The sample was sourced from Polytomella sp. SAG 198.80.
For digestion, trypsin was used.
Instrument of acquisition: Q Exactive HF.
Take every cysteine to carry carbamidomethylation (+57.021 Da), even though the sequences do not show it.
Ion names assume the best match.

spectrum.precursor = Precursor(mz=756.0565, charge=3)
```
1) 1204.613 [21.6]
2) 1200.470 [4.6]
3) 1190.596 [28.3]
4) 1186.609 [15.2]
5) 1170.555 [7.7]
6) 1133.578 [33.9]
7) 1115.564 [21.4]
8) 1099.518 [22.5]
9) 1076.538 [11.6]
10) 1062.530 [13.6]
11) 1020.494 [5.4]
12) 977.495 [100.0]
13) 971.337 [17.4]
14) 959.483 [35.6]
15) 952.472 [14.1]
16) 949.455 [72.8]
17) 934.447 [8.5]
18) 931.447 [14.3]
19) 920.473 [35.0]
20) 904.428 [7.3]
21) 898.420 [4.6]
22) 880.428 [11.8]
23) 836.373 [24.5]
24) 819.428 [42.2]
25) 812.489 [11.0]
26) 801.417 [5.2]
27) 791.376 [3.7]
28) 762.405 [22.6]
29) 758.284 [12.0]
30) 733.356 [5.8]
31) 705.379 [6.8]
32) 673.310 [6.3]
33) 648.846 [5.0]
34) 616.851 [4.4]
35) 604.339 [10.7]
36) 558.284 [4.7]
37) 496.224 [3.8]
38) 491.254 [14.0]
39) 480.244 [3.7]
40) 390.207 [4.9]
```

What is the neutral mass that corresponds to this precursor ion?
Subtract 1.00728 from the m/z and multiply the result by 3: 2265.148 Da.

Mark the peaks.
y4 = 390.207 | y5 +T = 491.254 | y6 +I = 604.339 | y7 +T = 705.379 | y8 +G = 762.405 | y9 +G = 819.428 | y10 +T = 920.473 | y11 +G = 977.495 | y14 +AGV = 1204.613 | b6 = 558.284 | b7 +D = 673.310 | b8 +Y = 836.373 | b9 +L = 949.455 | b10 +I = 1062.530 | b11 +A = 1133.578 | b12 +G = 1190.596 | y9-H2O = 801.417 | y11-H2O = 959.483 | y11-H2O++ = 480.244 | y14-H2O = 1186.609 | b9-H2O = 931.447 | b11-H2O = 1115.564

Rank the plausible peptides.
GTDGKVDYLIAGVGTGGTITGTGR
Confidence: 0.99

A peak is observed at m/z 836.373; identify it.
You are looking at b8 at m/z 836.373, which corresponds to the first 8 residues (GTDGKVDY), charge 1+.

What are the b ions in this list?
b6, b7, b8, b9, b10, b11 and b12.